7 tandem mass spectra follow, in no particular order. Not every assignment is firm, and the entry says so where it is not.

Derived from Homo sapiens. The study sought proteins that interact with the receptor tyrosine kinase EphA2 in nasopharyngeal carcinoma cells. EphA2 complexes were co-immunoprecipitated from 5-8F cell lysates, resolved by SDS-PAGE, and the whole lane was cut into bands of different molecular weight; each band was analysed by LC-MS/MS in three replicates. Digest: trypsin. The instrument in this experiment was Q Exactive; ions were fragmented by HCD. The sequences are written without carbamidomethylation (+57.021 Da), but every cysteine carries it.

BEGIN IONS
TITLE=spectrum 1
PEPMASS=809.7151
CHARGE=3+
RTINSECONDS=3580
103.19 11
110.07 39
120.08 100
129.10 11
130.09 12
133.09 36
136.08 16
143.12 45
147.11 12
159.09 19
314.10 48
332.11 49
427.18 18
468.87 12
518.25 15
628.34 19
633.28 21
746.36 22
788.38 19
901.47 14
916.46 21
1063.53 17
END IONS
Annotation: 120.08 (imm F), 129.10 (y1-H2O), 130.09 (y1-NH3), 147.11 (y1), 314.10 (b3-H2O), 332.11 (b3), 427.18 (b4-H2O), 518.25 (y4), 633.28 (y5), 746.36 (y6), 916.46 (y8), 1063.53 (y9)
First choice: DDTIMATESEVTAFAVLDQDQK, good

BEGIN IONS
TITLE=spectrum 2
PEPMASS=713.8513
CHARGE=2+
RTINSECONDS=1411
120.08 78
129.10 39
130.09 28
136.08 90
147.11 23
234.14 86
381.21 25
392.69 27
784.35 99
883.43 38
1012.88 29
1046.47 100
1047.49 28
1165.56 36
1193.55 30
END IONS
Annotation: 120.08 (imm F), 129.10 (y1-H2O), 130.09 (y1-NH3), 136.08 (imm Y), 147.11 (y1), 234.14 (y2), 381.21 (y3), 392.69 (b7++), 784.35 (b7), 883.43 (b8), 1046.47 (b9), 1165.56 (a10), 1193.55 (b10)
First choice: ARQSPEDVYFSK, good

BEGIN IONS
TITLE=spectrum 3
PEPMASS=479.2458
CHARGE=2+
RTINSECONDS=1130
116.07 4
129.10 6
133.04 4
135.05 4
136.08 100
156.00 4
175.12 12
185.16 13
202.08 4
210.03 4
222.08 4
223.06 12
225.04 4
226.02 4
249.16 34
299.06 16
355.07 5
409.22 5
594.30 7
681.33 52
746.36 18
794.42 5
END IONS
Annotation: 136.08 (imm Y), 175.12 (y1), 202.08 (internal-SN), 249.16 (a2), 409.22 (y3), 594.30 (y5), 681.33 (y6), 794.42 (y7)
First choice: YLSNAYAR, good

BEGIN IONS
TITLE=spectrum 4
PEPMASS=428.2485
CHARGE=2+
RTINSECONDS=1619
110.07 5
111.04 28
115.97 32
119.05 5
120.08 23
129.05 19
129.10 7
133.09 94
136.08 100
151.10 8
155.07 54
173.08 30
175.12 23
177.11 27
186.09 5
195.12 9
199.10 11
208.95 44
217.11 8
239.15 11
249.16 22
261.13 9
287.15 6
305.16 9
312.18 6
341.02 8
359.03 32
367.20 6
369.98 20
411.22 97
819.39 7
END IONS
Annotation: nothing assigned
First choice: unidentified

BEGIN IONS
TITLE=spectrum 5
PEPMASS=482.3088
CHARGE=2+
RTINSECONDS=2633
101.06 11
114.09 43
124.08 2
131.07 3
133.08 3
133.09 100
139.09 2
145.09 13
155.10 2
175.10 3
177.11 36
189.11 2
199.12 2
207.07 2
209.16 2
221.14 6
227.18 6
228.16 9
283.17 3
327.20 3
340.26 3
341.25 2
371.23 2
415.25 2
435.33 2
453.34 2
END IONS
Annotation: nothing assigned
First choice: not identified

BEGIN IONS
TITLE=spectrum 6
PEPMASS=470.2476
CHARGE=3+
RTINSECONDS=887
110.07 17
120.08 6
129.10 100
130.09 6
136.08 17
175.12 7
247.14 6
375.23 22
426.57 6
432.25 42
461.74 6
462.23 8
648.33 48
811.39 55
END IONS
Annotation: nothing assigned
First choice: no confident match

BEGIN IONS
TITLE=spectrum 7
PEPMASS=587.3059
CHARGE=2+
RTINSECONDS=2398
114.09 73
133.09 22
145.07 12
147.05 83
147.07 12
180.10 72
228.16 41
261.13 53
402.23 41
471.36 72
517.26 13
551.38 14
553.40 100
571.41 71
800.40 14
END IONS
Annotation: 261.13 (b2), 402.23 (y4), 517.26 (y5), 800.40 (y7)
First choice: IM(+15.99)LPWDPTGK, good